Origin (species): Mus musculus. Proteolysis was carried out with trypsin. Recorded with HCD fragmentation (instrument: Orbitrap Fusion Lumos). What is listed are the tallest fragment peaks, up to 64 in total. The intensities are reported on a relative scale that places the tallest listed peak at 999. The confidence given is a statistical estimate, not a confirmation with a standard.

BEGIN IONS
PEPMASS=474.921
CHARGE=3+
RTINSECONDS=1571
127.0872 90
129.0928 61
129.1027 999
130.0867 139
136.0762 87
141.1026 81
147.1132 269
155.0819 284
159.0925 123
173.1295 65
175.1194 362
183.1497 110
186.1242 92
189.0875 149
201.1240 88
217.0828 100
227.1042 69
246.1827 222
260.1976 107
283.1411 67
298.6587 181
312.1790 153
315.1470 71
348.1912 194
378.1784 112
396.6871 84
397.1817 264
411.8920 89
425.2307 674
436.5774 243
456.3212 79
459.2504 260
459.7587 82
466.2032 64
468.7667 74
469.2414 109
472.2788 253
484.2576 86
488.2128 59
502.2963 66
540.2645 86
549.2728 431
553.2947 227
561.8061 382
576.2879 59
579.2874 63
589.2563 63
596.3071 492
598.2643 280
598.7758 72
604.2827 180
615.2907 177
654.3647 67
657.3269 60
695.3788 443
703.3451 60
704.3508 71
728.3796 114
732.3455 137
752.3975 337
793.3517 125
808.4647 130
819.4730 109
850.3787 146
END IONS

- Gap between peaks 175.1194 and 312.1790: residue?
  Here the gap is 137.0596, a match for histidine (H) with its residue mass of 137.0589.

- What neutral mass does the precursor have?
  (m/z − 1.00728) × 3 = 1421.741 Da.

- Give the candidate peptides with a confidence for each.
  DGKWQIVHFHR, secure, 99%

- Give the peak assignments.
  596.3071 (y4); 695.3788 (y5); 561.8061 (y8^2); 175.1194 (y1); 598.2643 (b5-NH3); 459.2504 (y3); 436.5774 (y10^3); 553.2947 (y8-NH3^2); 348.1912 (y5^2); 298.6587 (y4^2); 615.2907 (b5); 312.1790 (y2); 808.4647 (y6); 159.0925 (Imm-W); 728.3796 (b6); 469.2414 (p-NH3^3); 468.7667 (y7^2); 283.1411 (b3-H2O); 654.3647 (y10^2); 579.2874 (y4-NH3)